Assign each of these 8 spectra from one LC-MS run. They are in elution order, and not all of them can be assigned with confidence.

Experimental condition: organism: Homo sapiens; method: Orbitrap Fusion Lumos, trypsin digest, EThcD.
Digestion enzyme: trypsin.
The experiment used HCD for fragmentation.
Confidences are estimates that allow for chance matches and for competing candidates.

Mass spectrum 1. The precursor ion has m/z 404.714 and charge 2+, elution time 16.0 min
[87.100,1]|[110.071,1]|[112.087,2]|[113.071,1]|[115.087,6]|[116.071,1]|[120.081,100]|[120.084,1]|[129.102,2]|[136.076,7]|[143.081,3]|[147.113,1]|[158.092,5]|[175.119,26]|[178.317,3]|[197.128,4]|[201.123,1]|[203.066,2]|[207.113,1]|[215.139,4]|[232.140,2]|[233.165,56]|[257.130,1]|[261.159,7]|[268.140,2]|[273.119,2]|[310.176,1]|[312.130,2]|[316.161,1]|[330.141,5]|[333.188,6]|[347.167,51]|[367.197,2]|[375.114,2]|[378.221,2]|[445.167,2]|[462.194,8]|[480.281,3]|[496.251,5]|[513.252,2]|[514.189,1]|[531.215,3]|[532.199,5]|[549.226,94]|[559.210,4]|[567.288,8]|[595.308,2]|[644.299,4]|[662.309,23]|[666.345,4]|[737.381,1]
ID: AAADLGYK - strong, 90%
Modifications: none | Calculated monoisotopic mass: 807.4127 Da | Cleavages seen: 7 of 7 | Precursor neutral mass: 807.413 Da
Marked peaks:
[87.100,1] = none|[110.071,1] = none|[112.087,2] = none|[113.071,1] = none|[115.087,6] = a2|[116.071,1] = none|[120.081,100] = none|[120.084,1] = none|[129.102,2] = y1-H2O|[136.076,7] = imm Y|[143.081,3] = b2|[147.113,1] = y1|[158.092,5] = none|[175.119,26] = none|[178.317,3] = none|[197.128,4] = none|[201.123,1] = none|[203.066,2] = none|[207.113,1] = none|[215.139,4] = none|[232.140,2] = none|[233.165,56] = none|[257.130,1] = none|[261.159,7] = none|[268.140,2] = none|[273.119,2] = none|[310.176,1] = y2|[312.130,2] = none|[316.161,1] = none|[330.141,5] = none|[333.188,6] = none|[347.167,51] = none|[367.197,2] = y3|[375.114,2] = none|[378.221,2] = none|[445.167,2] = none|[462.194,8] = none|[480.281,3] = y4|[496.251,5] = none|[513.252,2] = none|[514.189,1] = none|[531.215,3] = none|[532.199,5] = none|[549.226,94] = none|[559.210,4] = none|[567.288,8] = none|[595.308,2] = y5|[644.299,4] = b7-H2O|[662.309,23] = b7|[666.345,4] = y6|[737.381,1] = y7

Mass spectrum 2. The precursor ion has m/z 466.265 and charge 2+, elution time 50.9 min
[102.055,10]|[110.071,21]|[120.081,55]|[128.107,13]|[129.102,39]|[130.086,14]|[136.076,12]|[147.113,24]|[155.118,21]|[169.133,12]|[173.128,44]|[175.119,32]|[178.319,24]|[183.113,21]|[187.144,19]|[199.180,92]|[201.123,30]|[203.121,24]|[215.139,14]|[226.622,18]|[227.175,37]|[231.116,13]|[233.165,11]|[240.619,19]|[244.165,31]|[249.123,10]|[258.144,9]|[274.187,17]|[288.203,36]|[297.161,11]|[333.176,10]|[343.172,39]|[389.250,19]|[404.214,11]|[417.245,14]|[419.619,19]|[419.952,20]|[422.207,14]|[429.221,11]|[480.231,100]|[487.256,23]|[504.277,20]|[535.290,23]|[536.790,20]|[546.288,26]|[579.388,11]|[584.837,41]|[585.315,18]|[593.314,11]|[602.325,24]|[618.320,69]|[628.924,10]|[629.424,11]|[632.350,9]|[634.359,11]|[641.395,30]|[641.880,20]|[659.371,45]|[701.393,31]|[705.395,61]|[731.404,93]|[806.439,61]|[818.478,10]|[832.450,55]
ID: VTLNDLTR - strong, 95%
Modifications: none | Calculated monoisotopic mass: 930.5134 Da | Cleavages seen: 6 of 7 | Precursor neutral mass: 930.515 Da
Marked peaks:
[102.055,10] = none|[110.071,21] = none|[120.081,55] = none|[128.107,13] = none|[129.102,39] = none|[130.086,14] = none|[136.076,12] = none|[147.113,24] = none|[155.118,21] = none|[169.133,12] = none|[173.128,44] = a2|[175.119,32] = y1|[178.319,24] = none|[183.113,21] = b2-H2O|[187.144,19] = none|[199.180,92] = none|[201.123,30] = b2|[203.121,24] = none|[215.139,14] = none|[226.622,18] = none|[227.175,37] = none|[231.116,13] = none|[233.165,11] = none|[240.619,19] = none|[244.165,31] = none|[249.123,10] = none|[258.144,9] = none|[274.187,17] = none|[288.203,36] = none|[297.161,11] = none|[333.176,10] = none|[343.172,39] = none|[389.250,19] = y3|[404.214,11] = none|[417.245,14] = none|[419.619,19] = none|[419.952,20] = none|[422.207,14] = none|[429.221,11] = none|[480.231,100] = none|[487.256,23] = none|[504.277,20] = y4|[535.290,23] = none|[536.790,20] = none|[546.288,26] = none|[579.388,11] = none|[584.837,41] = none|[585.315,18] = none|[593.314,11] = none|[602.325,24] = none|[618.320,69] = y5|[628.924,10] = none|[629.424,11] = none|[632.350,9] = none|[634.359,11] = none|[641.395,30] = none|[641.880,20] = none|[659.371,45] = none|[701.393,31] = none|[705.395,61] = none|[731.404,93] = y6|[806.439,61] = none|[818.478,10] = none|[832.450,55] = y7
Probably co-isolated: RADHIFIEELR (3+), giving 288.203: y2, 343.172: b3, 417.245: y3, 480.231: b4, 546.288: y4, 593.314: b5, 659.371: y5, 806.439: y6

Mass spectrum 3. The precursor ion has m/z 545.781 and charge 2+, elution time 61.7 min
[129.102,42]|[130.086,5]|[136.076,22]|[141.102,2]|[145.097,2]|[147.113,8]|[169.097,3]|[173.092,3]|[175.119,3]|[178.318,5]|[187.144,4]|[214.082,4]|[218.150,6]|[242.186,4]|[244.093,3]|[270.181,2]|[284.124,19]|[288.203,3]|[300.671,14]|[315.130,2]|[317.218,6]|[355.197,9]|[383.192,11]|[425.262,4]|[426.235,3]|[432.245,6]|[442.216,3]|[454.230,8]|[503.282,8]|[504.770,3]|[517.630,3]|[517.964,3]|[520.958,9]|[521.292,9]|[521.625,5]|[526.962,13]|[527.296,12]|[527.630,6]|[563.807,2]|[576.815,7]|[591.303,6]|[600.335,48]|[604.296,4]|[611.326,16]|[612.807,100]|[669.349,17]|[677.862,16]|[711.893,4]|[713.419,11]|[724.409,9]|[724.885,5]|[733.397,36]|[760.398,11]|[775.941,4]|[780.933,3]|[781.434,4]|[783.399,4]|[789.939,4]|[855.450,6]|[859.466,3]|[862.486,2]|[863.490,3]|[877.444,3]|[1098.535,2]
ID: no confident match
Precursor neutral mass: 1089.547 Da

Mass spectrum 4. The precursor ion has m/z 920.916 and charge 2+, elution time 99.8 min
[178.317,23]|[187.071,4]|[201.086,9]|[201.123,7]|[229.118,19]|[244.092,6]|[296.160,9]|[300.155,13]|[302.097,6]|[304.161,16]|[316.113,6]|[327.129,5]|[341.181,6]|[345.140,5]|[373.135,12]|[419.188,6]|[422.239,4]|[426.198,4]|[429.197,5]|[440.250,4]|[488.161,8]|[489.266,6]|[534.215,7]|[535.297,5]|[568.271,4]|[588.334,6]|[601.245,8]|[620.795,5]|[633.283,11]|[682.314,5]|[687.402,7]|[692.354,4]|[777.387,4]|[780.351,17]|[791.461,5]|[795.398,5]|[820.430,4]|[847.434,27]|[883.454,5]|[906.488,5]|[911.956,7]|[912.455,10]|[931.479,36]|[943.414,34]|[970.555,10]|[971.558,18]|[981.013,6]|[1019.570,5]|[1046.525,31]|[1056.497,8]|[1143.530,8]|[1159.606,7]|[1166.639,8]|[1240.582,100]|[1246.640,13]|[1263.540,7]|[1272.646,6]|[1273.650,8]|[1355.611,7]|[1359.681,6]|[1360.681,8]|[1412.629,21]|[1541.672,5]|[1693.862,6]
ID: unknown
Precursor neutral mass: 1839.817 Da

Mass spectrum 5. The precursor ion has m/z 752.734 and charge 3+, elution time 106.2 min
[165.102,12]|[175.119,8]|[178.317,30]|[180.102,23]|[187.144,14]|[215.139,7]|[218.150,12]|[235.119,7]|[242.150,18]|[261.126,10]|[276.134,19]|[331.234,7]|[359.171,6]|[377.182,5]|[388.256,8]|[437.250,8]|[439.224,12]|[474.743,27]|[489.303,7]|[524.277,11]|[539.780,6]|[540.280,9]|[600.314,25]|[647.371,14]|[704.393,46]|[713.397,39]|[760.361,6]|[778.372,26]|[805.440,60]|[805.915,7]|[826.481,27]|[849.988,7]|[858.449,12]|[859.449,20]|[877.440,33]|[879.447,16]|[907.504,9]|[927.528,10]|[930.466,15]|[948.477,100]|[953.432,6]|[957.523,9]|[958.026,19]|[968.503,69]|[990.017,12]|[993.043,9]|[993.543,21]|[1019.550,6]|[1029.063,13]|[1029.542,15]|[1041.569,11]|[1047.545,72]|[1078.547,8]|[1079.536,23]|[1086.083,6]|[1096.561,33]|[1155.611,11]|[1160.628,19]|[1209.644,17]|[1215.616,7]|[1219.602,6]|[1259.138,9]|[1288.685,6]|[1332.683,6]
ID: HPVTLDDVAVLQYTGGTTGLAK - very strong, 99%
Modifications: none | Calculated monoisotopic mass: 2255.1798 Da | Cleavages seen: 14 of 21 | Precursor neutral mass: 2255.180 Da
Marked peaks:
[165.102,12] = none|[175.119,8] = none|[178.317,30] = none|[180.102,23] = none|[187.144,14] = internal TL-CO|[215.139,7] = internal TL|[218.150,12] = y2|[235.119,7] = b2|[242.150,18] = internal LQ|[261.126,10] = none|[276.134,19] = none|[331.234,7] = y3|[359.171,6] = none|[377.182,5] = none|[388.256,8] = y4|[437.250,8] = none|[439.224,12] = b8^2|[474.743,27] = b9^2|[489.303,7] = y5|[524.277,11] = b10^2|[539.780,6] = y11-H2O^2|[540.280,9] = none|[600.314,25] = none|[647.371,14] = y7|[704.393,46] = y8|[713.397,39] = none|[760.361,6] = b7-H2O|[778.372,26] = b7|[805.440,60] = y9|[805.915,7] = none|[826.481,27] = none|[849.988,7] = none|[858.449,12] = none|[859.449,20] = none|[877.440,33] = b8|[879.447,16] = none|[907.504,9] = none|[927.528,10] = none|[930.466,15] = b9-H2O|[948.477,100] = b9|[953.432,6] = none|[957.523,9] = none|[958.026,19] = none|[968.503,69] = y10|[990.017,12] = none|[993.043,9] = none|[993.543,21] = none|[1019.550,6] = a10|[1029.063,13] = none|[1029.542,15] = b10-H2O|[1041.569,11] = none|[1047.545,72] = b10|[1078.547,8] = y11-H2O|[1079.536,23] = y11-NH3|[1086.083,6] = none|[1096.561,33] = y11|[1155.611,11] = none|[1160.628,19] = b11|[1209.644,17] = y12|[1215.616,7] = none|[1219.602,6] = none|[1259.138,9] = none|[1288.685,6] = b12|[1332.683,6] = none

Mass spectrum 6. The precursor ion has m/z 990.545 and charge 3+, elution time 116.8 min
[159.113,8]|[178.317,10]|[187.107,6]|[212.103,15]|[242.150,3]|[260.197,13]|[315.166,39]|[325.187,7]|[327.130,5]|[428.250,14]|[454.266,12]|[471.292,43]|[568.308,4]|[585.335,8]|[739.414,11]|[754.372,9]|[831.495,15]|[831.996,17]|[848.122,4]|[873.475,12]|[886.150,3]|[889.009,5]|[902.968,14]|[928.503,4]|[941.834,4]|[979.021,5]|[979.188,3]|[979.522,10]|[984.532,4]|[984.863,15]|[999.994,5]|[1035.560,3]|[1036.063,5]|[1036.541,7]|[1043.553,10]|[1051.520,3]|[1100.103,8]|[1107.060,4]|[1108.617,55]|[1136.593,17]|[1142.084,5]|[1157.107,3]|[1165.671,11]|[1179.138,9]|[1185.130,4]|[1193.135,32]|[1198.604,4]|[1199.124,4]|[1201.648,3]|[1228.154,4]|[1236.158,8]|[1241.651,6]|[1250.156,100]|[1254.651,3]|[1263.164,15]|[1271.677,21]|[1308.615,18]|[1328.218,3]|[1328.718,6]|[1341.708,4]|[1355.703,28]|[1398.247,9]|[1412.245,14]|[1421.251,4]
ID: unknown
Precursor neutral mass: 2968.613 Da

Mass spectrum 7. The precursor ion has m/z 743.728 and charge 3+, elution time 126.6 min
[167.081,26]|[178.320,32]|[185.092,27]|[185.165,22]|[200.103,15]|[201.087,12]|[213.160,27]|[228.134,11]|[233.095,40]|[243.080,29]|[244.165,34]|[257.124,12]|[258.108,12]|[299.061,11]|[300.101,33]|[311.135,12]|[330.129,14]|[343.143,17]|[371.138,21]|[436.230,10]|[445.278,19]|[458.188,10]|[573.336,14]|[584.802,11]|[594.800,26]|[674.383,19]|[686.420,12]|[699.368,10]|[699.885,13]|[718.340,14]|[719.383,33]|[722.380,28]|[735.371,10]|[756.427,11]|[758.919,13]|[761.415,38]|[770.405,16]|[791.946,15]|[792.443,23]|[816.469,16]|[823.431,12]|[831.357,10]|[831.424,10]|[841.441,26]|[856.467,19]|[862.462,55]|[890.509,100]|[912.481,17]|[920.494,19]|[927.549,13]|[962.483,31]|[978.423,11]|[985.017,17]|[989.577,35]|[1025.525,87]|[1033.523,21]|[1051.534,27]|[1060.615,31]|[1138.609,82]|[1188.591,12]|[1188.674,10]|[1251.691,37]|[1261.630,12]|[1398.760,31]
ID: unidentified
Precursor neutral mass: 2228.162 Da
Some peaks fit a peptide that may have been co-isolated: VLATADQAAAQQAVFGIQNALK (3+), giving 213.160: b2, 445.278: y4, 573.336: y5, 686.420: y6, 699.368: b7, 770.405: b8, 841.441: b9, 890.509: y8, 912.481: b10, 989.577: y9, 1060.615: y10, 1188.674: y11

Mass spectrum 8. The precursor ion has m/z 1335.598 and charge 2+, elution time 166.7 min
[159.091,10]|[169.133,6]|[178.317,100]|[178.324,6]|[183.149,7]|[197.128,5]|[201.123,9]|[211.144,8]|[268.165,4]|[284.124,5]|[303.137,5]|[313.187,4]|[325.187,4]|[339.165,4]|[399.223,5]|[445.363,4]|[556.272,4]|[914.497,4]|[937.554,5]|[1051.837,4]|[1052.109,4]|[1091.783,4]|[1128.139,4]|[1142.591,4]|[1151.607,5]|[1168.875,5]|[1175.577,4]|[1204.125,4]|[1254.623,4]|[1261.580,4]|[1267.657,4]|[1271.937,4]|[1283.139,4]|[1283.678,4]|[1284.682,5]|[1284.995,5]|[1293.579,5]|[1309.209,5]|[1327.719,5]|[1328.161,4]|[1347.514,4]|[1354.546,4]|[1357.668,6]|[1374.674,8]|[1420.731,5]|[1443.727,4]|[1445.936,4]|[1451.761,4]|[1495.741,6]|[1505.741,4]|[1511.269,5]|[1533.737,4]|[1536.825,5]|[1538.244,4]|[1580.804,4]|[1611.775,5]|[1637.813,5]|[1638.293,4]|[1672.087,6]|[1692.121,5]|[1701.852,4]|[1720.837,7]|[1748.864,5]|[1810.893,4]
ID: unknown
Precursor neutral mass: 2669.181 Da